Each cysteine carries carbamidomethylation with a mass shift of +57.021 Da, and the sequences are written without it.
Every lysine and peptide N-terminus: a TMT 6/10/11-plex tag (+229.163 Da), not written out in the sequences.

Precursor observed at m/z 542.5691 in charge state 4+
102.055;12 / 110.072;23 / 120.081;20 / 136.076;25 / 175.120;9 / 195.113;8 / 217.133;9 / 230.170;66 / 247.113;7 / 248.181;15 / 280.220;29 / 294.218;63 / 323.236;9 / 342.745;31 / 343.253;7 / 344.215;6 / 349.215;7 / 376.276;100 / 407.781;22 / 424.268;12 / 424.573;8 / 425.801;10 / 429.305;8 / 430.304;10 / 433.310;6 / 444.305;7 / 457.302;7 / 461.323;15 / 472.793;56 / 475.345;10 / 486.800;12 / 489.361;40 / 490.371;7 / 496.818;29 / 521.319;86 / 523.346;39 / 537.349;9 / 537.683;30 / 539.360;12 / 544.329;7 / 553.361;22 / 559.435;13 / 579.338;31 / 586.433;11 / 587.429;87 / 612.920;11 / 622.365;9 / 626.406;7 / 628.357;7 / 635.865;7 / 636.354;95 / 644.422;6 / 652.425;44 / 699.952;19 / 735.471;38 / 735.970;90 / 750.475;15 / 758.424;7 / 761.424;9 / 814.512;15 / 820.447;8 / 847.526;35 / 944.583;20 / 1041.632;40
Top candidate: KQEQANNPFYIK (99%)
Modifications: only the fixed ones | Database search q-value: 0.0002 | Order not fixed by the main ion series: Q2-Q4, A5-N6, P8-F9
Peak identities: y(1) 376.276 | y(2) 489.361 | y(3) 652.425 | b(1) 587.429 | b(1)++ 294.218 | b(4)++ 486.800 | b(6)++ 579.338 | b(7)++ 636.354 | b(9)++ 758.424 | a(1) 559.435 | immonium E 102.055 | immonium F 120.081 | immonium Y 136.076 | intact tag 230.170
Probable second peptide in the scan: KPPPNLFK (3+), giving y(2) 523.346 | y(4) 750.475 | y(5) 847.526 | y(6) 944.583 | y(7) 1041.632

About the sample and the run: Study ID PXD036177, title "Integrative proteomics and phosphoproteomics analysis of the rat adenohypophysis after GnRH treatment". Biological source: Rattus norvegicus. The sample: material: adenohypophysis; multiplexed conditions: negative control and GnRH (gonadorelin) treated. Proteins were proteolysed with trypsin. Precursors were fragmented using HCD; instrument: Q Exactive HF.